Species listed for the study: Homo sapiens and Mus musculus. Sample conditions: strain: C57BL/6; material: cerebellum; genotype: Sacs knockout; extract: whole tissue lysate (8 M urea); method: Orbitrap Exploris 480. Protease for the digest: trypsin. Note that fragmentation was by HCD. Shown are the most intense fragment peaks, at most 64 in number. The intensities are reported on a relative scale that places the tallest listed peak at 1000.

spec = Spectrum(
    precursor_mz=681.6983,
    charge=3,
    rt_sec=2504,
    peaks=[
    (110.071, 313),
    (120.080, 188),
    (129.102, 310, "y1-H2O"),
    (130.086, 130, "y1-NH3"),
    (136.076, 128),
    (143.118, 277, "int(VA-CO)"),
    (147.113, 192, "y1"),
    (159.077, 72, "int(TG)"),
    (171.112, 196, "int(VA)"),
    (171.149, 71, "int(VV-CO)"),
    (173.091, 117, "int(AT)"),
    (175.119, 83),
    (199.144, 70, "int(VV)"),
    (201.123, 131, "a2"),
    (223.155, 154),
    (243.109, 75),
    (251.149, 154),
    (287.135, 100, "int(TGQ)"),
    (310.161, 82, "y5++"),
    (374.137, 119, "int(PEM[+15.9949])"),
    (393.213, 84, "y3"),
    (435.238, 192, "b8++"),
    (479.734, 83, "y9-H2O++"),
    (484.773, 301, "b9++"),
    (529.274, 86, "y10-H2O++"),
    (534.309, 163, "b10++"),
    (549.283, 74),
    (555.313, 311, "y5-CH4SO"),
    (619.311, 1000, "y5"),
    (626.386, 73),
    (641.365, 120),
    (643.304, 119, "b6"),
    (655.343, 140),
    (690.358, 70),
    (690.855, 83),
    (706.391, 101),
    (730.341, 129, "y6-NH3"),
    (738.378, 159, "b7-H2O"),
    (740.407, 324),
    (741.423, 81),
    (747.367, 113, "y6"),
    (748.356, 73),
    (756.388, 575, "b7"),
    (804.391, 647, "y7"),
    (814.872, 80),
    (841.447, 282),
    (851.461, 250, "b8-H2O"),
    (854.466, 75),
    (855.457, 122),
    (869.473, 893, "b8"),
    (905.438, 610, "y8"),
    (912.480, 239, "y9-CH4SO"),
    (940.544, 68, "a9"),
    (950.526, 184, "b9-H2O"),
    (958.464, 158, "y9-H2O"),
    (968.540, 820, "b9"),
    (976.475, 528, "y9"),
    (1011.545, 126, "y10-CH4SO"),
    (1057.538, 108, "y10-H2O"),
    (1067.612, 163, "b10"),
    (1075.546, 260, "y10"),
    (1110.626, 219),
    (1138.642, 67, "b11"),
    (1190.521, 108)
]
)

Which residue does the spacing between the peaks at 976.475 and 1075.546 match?
The residue matching the gap of 99.071 is valine (V), residue mass 99.068.

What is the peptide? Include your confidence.
1) EVNKGDILVVATGQPEM[+15.9949]VK, very strong